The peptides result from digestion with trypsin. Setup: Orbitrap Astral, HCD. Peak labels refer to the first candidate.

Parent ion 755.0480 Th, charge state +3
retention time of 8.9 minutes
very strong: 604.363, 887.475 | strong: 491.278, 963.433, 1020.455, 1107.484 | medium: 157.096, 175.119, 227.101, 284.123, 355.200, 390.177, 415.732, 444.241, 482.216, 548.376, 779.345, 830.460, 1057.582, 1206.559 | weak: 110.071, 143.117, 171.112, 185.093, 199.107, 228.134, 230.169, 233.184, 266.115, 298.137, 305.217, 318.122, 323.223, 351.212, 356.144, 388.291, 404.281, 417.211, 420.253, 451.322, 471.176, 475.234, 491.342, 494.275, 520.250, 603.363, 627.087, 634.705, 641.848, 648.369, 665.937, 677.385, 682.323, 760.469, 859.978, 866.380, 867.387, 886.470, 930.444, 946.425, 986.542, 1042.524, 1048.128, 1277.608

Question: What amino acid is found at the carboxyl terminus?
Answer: R = arginine.

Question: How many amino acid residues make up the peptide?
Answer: 19 amino acid residues.

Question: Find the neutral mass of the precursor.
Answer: 2262.122 Da = 3 × (m/z − 1.00728).

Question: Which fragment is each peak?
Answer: 175.119 (y1 +R); 482.216 (y3 +FC[Carbamidomethyl]); 779.345 (y6 +PAE); 390.177 (y6^2); 866.380 (y7 +S); 963.433 (y8 +P); 1020.455 (y9 +G); 1107.484 (y10 +S); 1206.559 (y11 +V); 1277.608 (y12 +A); 491.278 (b2 +[TMTpro]-AD); 604.363 (b3 +L); 830.460 (b5 +PE); 887.475 (b6 +G); 986.542 (b7 +V); 1057.582 (b8 +A); 318.122 (y2-NH3); 143.117 (VA-CO internal); 157.096 (GV internal); 171.112 (VA internal); 185.093 (PS internal); 199.107 (PE-CO internal); 227.101 (PE internal); 228.134 (GVA internal); 266.115 (PEG-H2O internal); 284.123 (PEG internal); 298.137 (PAE internal)

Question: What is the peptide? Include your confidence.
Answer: {"[TMTpro]-ADLPEGVAVSGPSPAEFC[Carbamidomethyl]R": "99%"}

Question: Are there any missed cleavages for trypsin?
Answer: None were missed.

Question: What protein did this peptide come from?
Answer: Mitochondrial Rho GTPase 2 (RHOT2, Q8IXI1), residues 526 to 544.